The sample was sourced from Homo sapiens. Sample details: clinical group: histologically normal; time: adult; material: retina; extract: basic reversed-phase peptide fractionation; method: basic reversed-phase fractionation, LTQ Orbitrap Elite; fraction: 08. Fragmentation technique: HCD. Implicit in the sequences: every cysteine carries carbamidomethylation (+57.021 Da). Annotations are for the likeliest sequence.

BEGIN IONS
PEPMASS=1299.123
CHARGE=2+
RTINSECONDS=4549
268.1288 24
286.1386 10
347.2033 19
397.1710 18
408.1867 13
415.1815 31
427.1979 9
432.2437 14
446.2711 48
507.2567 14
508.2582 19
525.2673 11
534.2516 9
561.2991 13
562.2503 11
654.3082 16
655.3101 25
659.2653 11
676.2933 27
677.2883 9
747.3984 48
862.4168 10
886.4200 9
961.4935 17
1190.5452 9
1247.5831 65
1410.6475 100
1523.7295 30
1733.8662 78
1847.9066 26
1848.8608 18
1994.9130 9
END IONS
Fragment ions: 347.2033 = y3 +ATR | 446.2711 = y4 +V | 561.2991 = y5 +D | 747.3984 = y7 +SV | 862.4168 = y8 +D | 961.4935 = y9 +V | 1247.5831 = y12 +GND | 1410.6475 = y13 +Y | 1523.7295 = y14 +I | 1733.8662 = y16 +PL | 1847.9066 = y17 +N | 286.1386 = b3 +STP | 268.1288 = b3-H2O | 415.1815 = internal-PSTE | 562.2503 = internal-PSTEF | 676.2933 = internal-PSTEFN
Best hit: STPSTEFNPLIYGNDVDSVDVATR [99%]
Modifications: none; Bond coverage: 12 of 23; Source protein: MAP kinase-activating death domain protein (MADD, Q8WXG6); Residues: 467-490; Organism: Homo sapiens; Residues whose order the peaks leave open: S1-P3, S4-F7, P9-L10, G13-D15, S18-V19, A22-R24